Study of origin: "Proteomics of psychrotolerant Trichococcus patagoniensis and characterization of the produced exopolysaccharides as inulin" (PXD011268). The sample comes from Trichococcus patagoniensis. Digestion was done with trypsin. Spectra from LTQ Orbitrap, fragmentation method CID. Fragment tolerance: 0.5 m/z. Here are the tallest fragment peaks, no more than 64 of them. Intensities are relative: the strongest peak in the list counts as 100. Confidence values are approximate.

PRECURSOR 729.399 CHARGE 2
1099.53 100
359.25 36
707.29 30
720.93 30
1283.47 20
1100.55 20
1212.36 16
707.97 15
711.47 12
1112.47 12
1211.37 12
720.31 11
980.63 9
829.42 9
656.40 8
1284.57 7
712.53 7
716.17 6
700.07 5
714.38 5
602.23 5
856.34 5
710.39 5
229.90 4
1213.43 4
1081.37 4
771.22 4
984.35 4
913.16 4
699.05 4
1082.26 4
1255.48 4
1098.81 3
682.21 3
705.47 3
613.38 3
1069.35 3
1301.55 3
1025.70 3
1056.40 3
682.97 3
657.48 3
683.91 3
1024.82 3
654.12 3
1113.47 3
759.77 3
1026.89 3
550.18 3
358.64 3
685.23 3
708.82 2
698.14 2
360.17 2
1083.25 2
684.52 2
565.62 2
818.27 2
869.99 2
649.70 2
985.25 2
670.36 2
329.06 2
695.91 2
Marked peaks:
359.25  y3 +IAR
602.23  y6 +GAD
716.17  y7 +N
358.64  y7^2
829.42  y8 +L
229.90  b2 +TQ
329.06  b3 +V
856.34  b8
984.35  b10 +GA
1099.53  b11 +D
1212.36  b12 +I
1283.47  b13 +A
1112.47  y11-17
1081.37  b11-18
720.31  prec-18^2
360.17  y3 M+1
985.25  b10 M+1
1100.55  b11 M+1
1113.47  y11-17 M+1
1213.43  b12 M+1
1284.57  b13 M+1
Sequence: TQVSGRLNGADIAR [high]
PTMs: none | Formula: C59H104N22O21 | Cleavages seen: 9 of 13 | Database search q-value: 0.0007 | Species: Trichococcus patagoniensis | Measured neutral mass: 1456.783 Da | Residues whose order the peaks leave open: T1-Q2, S4-R6, G9-A10